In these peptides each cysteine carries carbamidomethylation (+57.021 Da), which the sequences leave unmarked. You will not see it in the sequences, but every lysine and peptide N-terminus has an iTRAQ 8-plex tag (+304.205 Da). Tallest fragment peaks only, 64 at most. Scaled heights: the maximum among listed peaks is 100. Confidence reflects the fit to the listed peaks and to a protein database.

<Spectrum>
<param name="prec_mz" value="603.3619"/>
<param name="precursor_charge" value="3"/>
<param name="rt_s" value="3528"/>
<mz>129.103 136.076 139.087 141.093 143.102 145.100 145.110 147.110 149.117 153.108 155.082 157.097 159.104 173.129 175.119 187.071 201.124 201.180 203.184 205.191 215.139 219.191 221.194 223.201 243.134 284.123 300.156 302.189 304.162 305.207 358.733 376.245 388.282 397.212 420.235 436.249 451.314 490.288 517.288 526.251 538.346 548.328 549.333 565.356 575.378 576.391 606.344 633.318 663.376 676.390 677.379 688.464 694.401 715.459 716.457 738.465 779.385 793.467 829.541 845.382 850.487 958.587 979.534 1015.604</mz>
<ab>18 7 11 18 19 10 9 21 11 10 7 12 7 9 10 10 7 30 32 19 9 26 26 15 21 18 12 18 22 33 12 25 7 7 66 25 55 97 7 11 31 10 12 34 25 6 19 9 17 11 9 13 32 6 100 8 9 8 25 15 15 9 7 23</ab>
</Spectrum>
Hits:
1. ANLLLEGVENK: confident
Modifications: only the fixed ones
Error: -1.4 ppm
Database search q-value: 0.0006
Source protein: Long-chain-fatty-acid--CoA ligase (ACSL1, A0A0B8S0C6)
Taxon: Sus scrofa
Observed mass: 1807.064 Da
Residues the ladder does not order: none
Fragment matches:
716.46 → b4
490.29 → b2
451.31 → y1
565.36 → y2
694.40 → y3
376.25 → b1
829.54 → b5
575.38 → a3
1015.60 → b7
850.49 → y5
688.46 → a4
300.16 → internal LEG
676.39 → y3-H2O
548.33 → y2-NH3
677.38 → y3-NH3
958.59 → b6
793.47 → y4
979.53 → y6

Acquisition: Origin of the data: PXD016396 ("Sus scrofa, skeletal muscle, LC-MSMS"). Organism of origin: Sus scrofa domesticus. Recorded for this sample: run type: fraction series; strain: Duroc x Landrace x Large White crossbred; material: longissimus dorsi skeletal muscle; multiplexed diets: control (1.31% lysine), lysine deficiency (0.83% lysine), lysine rescue, pooled reference; fraction: 14. For digestion, trypsin was used. Spectra from Orbitrap Fusion, fragmentation method HCD.